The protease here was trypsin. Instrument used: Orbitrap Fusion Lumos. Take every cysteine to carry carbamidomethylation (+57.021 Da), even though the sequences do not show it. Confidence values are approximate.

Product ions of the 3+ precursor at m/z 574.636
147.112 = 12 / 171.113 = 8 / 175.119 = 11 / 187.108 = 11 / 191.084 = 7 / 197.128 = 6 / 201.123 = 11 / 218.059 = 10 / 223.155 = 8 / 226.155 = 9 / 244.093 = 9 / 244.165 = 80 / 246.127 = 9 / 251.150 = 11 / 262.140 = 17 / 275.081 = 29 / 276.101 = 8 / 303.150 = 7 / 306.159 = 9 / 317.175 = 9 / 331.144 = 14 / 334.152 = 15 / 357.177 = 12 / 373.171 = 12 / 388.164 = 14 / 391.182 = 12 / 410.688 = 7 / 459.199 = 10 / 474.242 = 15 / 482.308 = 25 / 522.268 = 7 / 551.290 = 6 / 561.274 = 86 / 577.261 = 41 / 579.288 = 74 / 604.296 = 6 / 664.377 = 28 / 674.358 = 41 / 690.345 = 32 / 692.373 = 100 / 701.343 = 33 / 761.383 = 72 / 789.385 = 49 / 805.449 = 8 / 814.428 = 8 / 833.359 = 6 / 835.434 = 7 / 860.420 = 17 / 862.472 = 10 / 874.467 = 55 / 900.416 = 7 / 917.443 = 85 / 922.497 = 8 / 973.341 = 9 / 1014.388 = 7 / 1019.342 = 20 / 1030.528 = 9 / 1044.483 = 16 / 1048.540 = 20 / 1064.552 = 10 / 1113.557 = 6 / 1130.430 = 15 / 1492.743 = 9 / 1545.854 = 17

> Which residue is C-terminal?
The residue is arginine (R).

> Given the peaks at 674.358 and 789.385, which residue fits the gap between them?
The residue matching the gap of 115.027 is aspartate (D), residue mass 115.027.

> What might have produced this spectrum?
HLEAAGILGADISNANR (confidence 99%)

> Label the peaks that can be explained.
y1 = 175.12, y4 = 474.24, y5 = 561.27, y6 = 674.36, y7 = 789.39, y8 = 860.42, y9 = 917.44, y10 = 1030.53, b2 = 251.15, b5 = 522.27, b6 = 579.29, b7 = 692.37, b8 = 805.45, b9 = 862.47, b11 = 1048.54, y9-NH3 = 900.42, a2 = 223.16, a6 = 551.29, a7 = 664.38, int. GI = 171.11, int. IS = 201.12, int. GAD = 244.09, int. LGAD = 357.18
Likely co-fragmented peptide: NCLALWEDK (2+, m/z 574.77): y1 = 147.11, y2 = 262.14, b2 = 275.08, b3 = 388.16, y3 = 391.18, b4 = 459.20, y4 = 577.26, y5 = 690.35, y6 = 761.38, y7 = 874.47